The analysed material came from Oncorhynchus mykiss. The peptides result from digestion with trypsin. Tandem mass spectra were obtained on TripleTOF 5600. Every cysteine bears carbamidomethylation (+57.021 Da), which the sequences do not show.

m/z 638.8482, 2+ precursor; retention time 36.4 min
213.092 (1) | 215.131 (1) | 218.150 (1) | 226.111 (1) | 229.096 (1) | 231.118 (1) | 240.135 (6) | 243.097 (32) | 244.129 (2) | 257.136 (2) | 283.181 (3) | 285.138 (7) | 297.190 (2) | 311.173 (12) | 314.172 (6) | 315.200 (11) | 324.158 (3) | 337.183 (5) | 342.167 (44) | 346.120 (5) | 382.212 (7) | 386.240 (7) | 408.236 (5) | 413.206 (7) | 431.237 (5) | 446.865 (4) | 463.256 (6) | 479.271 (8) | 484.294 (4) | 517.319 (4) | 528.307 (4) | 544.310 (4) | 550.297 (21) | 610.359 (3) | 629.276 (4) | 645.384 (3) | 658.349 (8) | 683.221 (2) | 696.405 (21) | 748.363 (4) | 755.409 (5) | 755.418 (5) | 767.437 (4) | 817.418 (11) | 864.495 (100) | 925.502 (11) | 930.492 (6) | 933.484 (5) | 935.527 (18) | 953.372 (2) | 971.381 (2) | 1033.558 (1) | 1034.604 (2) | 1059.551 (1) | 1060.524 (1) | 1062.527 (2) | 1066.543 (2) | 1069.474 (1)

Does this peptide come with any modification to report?
Yes. Modification list: acetylation on the N-terminus.

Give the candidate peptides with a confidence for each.
(ac)-AEVAPAPAAAAPAK - 99%

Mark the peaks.
| m/z | ion |
|---|---|
| 218.150 | y2+ |
| 240.135 | APA internal |
| 243.097 | b2+ |
| 297.190 | y3-H2O+ |
| 311.173 | APAA internal |
| 314.172 | a3+ |
| 315.200 | y3+ |
| 324.158 | b3-H2O+ |
| 342.167 | b3+ |
| 386.240 | y4+ |
| 413.206 | b4+ |
| 528.307 | y6+ |
| 696.405 | y8+ |
| 767.437 | y9+ |
| 864.495 | y10+ |
| 935.527 | y11+ |
| 1034.604 | y12+ |
| 1059.551 | b12+ |

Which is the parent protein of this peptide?
Histone H1 (P06350), residues 2 to 15; number of other genes with the same peptide: 9.

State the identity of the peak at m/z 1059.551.
m/z 1059.551 is identified as b12+, representing the first 12 residues (AEVAPAPAAAAP), charge 1+.

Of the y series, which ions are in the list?
y2, y3, y4, y6, y8, y9, y10, y11 and y12.

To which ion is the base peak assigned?
It is y10+ at m/z 864.495: the last 10 residues (PAPAAAAPAK), charge 1+.